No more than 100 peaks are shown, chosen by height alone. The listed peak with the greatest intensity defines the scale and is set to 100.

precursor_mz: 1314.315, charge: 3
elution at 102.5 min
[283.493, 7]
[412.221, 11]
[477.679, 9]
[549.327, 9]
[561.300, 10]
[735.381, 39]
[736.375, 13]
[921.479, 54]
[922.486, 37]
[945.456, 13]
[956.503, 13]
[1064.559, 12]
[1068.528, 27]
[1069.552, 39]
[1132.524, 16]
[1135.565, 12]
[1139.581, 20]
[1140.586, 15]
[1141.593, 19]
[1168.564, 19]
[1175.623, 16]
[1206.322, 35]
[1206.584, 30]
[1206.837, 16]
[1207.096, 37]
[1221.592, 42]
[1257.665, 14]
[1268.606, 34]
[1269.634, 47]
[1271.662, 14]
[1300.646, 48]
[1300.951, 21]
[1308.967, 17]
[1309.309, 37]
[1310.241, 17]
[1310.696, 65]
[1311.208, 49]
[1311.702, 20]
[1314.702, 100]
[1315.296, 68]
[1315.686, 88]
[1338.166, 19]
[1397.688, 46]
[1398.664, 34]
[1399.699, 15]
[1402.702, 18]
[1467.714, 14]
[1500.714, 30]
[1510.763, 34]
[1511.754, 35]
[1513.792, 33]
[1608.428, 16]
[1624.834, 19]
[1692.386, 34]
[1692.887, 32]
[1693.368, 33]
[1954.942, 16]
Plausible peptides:
#1 (carb)-FAC(cam)HSASLTVRNLPQYVSNELLEEAFSVFGQVER (60%)
Neutral mass: 3939.923 Da
Peak annotations: {"561.300": "y10-H2O(2+)", "735.381": "y6", "921.479": "y8", "922.486": "y8 iso1", "1068.528": "y9", "1139.581": "y10", "1140.586": "y10 iso1", "1141.593": "y10 iso2", "1268.606": "y11", "1397.688": "y12", "1500.714": "b13", "1510.763": "y13", "1511.754": "y13 iso1"}

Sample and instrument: The sample comes from Homo sapiens. Sample conditions: strain: U2OS; treatment: hydroxyurea; time: 24 h; extract: His10-SUMO-2 conjugate purification (denaturing). Digestion protease: trypsin. The technique used to fragment the peptides was HCD.